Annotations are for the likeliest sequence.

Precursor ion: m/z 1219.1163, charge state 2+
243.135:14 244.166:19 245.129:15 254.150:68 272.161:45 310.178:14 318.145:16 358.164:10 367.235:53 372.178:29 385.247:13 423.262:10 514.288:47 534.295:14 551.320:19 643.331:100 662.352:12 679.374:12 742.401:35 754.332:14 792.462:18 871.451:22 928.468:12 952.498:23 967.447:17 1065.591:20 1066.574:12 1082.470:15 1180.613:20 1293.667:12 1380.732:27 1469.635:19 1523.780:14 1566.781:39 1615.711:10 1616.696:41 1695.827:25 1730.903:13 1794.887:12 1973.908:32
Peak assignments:
ion	m/z
y2	310.178
y3	423.262
y4	551.320
y5	679.374
y6	792.462
y7	952.498
y8	1065.591
y9	1180.613
y10	1293.667
y11	1380.732
y13	1566.781
y14	1695.827
y15	1794.887
b2	272.161
b3	385.247
b4	514.288
b5	643.331
b6	742.401
b7	871.451
b8	928.468
y4-NH3	534.295
y5-NH3	662.352
b2-H2O	254.150
b3-H2O	367.235
a2	244.166
internal-LE	243.135
internal-EEV	358.164
internal-LEE	372.178
Peptide call: (cam)-ITLEEVEGESLDLC(cam)LQQLYK
Confidence: likely, 75%
Next best: something else (long shot, 25%)
Observed mass: 2436.218 Da

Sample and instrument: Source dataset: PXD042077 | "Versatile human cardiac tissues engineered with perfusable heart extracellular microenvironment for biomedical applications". Sample source (organism): Sus scrofa domesticus. Sample conditions: material: decellularized heart extracellular matrix hydrogel. Peptides were produced with trypsin as the protease. The fragmentation method was HCD, and the measurements were made on Q Exactive HF.